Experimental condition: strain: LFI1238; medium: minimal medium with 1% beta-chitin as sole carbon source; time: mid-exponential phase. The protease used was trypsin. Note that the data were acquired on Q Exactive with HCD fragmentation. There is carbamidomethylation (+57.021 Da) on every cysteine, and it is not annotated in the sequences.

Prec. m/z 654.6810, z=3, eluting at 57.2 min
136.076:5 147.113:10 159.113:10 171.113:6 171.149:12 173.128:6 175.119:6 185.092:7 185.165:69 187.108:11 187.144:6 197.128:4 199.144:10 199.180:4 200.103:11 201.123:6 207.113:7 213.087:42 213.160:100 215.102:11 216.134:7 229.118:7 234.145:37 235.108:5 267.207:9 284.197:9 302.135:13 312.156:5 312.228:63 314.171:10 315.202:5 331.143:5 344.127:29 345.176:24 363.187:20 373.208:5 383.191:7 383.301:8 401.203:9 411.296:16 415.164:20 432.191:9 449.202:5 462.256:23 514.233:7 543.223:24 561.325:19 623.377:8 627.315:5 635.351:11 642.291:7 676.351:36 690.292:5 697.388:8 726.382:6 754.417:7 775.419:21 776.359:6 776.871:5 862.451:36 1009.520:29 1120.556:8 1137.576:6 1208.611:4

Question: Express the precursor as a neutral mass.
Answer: Taking the proton mass 1.00728 off the m/z and then multiplying by 3 gives 1961.021 Da.

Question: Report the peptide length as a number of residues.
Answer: Residue count: 18.

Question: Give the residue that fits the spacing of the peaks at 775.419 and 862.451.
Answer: A difference of 87.032 is observed; it matches serine (S), residue mass 87.032.

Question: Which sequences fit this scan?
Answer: VLVVPDMAQFSVDVVESK
Match confidence: 0.99

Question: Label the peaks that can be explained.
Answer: b2 = 213.160, a2 = 185.165, b3 = 312.228, internal-PD = 213.087, y2 = 234.145, y8 = 862.451, y6 = 676.351, internal-PDM = 344.127, y9 = 1009.520, y3-H2O = 345.176, internal-PDMAQ = 543.223, y4 = 462.256, y7 = 775.419, y3 = 363.187, internal-PDMA = 415.164, y5 = 561.325, b4 = 411.296, internal-SVD = 302.135, internal-VV-CO = 171.149, internal-SV = 187.108, internal-AQ = 200.103, internal-VD = 215.102, internal-VDV = 314.171, y1 = 147.113, internal-VV = 199.144, internal-SV-CO = 159.113, internal-SVDV = 401.203, y10-NH3 = 1120.556, a4 = 383.301, b6 = 623.377, b7 = 754.417, internal-PD-CO = 185.092, internal-VE = 229.118, internal-FS-CO = 207.113, y2-H2O = 216.134, y10 = 1137.576, internal-VE-CO = 201.123, internal-FSVD = 449.202, internal-FS = 235.108, internal-VPD = 312.156, internal-PDMAQF = 690.292, internal-MAQ = 331.143, y11 = 1208.611, internal-VP = 197.128

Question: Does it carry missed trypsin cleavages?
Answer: No missed cleavages.

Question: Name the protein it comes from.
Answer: Exported protein (VSAL_I2545, B6EKP9), residues 36 to 53.